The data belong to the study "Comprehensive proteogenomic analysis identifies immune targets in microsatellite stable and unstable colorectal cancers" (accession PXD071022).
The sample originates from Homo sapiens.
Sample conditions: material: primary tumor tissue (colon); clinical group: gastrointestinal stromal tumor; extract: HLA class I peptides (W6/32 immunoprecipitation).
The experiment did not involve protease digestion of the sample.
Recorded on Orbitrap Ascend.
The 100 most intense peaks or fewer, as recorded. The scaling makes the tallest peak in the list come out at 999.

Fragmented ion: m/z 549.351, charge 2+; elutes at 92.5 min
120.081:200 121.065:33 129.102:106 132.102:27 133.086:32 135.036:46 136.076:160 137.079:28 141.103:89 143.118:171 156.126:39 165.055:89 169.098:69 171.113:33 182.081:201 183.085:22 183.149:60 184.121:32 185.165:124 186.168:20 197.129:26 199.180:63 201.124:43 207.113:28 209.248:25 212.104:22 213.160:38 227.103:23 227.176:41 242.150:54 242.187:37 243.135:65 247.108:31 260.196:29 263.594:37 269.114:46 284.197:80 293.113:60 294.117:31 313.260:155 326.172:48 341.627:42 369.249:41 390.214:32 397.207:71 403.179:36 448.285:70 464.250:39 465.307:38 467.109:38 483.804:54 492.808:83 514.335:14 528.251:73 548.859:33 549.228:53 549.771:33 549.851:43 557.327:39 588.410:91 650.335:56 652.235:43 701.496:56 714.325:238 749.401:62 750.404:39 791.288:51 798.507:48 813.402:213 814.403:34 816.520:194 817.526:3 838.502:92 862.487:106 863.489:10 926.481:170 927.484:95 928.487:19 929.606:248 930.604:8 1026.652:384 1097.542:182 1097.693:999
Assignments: precursor (1097.693), y9 (1026.652), y8 (929.606), y7 (816.520), b8 (838.502), y5 (588.410), a2 (141.103), b4 (397.207), b2 (169.098), y6 (701.496), b9^2 (483.804), internal PLD (326.172), y7-18 (798.507), y8^2 (465.307), y2-18 (242.187), y2 (260.196), y1 (132.102), y8 13C (930.604), y7 13C (817.526)
Call: APLDLSKIKL
Reliability: secure
Theoretical neutral mass: 1096.6856 Da
Matched intensity: 38%
Backbone bonds with an ion: 7 of 9
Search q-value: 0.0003
Source protein: Filamin-B (FLNB, O75369)
Organism: Homo sapiens
Measured neutral mass: 1096.687 Da
Residues whose order the peaks leave open: S6-I8